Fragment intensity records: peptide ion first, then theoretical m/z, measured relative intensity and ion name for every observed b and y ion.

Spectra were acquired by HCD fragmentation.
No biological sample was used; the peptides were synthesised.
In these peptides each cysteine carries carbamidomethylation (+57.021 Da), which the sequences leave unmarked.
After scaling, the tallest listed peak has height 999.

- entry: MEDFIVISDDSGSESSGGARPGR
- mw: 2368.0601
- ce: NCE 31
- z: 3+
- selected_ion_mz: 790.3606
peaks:
{867.406, 999} y18++; {817.872, 749} y17++; {761.330, 589} y16++; {602.787, 420} y13++; {923.948, 370} y19++; {376.117, 350} b3; {660.300, 290} y14++; {1054.996, 210} y21++
{261.090, 150} b2; {997.482, 140} y20++; {523.186, 120} b4; {329.193, 100} y3; {717.814, 100} y15++; {636.270, 90} b5; {175.119, 70} y1; {559.271, 50} y12++
{844.438, 50} y9; {1119.517, 50} y22++; {422.723, 30} y9++; {1117.534, 30} y12; {530.760, 20} y11++; {735.338, 20} b6

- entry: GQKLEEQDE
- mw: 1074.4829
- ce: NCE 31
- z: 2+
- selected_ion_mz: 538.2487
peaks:
{148.060, 999} y1; {263.087, 985} y2; {890.410, 465} y7; {186.087, 410} b2; {556.309, 397} b5; {427.266, 329} b4; {685.352, 301} b6; {928.437, 287} b8
{813.410, 233} b7; {314.182, 137} b3; {391.146, 137} y3; {762.315, 68} y6

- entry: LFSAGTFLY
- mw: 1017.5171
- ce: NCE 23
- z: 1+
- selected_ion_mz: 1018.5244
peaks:
{837.451, 999} b8; {724.366, 809} b7; {577.298, 529} b6; {758.372, 370} y7; {671.340, 240} y6; {419.229, 210} b4; {600.303, 120} y5; {543.281, 70} y4
{295.165, 60} y2; {442.234, 60} y3; {261.160, 50} b2; {476.250, 50} b5; {905.440, 30} y8; {348.192, 20} b3

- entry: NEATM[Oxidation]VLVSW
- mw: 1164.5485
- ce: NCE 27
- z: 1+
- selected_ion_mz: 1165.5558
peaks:
{775.365, 999} b7; {662.281, 989} b6; {874.434, 549} b8; {563.213, 460} b5; {416.178, 220} b4; {961.466, 200} b9; {315.130, 180} b3; {244.093, 100} b2
{292.129, 100} y2; {391.198, 80} y3

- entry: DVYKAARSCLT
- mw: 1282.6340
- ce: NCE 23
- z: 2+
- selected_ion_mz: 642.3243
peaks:
{582.795, 999} b10++; {535.277, 759} y9++; {778.388, 539} y7; {584.811, 250} y10++; {453.745, 220} y8++; {526.253, 200} b9++; {707.350, 200} y6; {906.483, 190} y8
{215.103, 150} b2; {378.166, 120} b3; {636.313, 90} y5; {577.298, 80} b5; {648.335, 70} b6; {804.436, 70} b7; {1069.546, 70} y9; {506.261, 50} b4
{233.150, 40} y2; {480.212, 40} y4; {120.066, 30} y1; {1051.499, 30} b9

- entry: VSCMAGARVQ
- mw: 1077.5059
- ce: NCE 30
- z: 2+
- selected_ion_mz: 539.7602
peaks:
{601.342, 999} y6; {530.305, 759} y5; {732.382, 549} y7; {147.076, 290} y1; {892.413, 230} y8; {932.444, 230} b9; {446.710, 210} y8++; {979.445, 180} y9
{347.138, 170} b3; {473.283, 100} y4; {187.108, 90} b2; {490.226, 90} y9++; {402.246, 80} y3; {833.376, 50} b8; {246.145, 30} y2; {466.726, 30} b9++
{417.191, 20} b8++; {549.216, 20} b5; {301.174, 10} y6++; {366.695, 10} y7++; {478.179, 10} b4

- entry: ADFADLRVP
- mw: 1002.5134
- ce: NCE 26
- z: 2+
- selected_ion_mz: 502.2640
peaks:
{599.351, 999} y5; {670.388, 749} y6; {817.457, 430} y7; {484.324, 340} y4; {334.140, 330} b3; {116.071, 300} y1; {187.071, 220} b2; {409.232, 170} y7++
{888.457, 170} b8; {371.240, 100} y3; {789.389, 100} b7; {932.484, 100} y8; {405.177, 70} b4; {215.139, 60} y2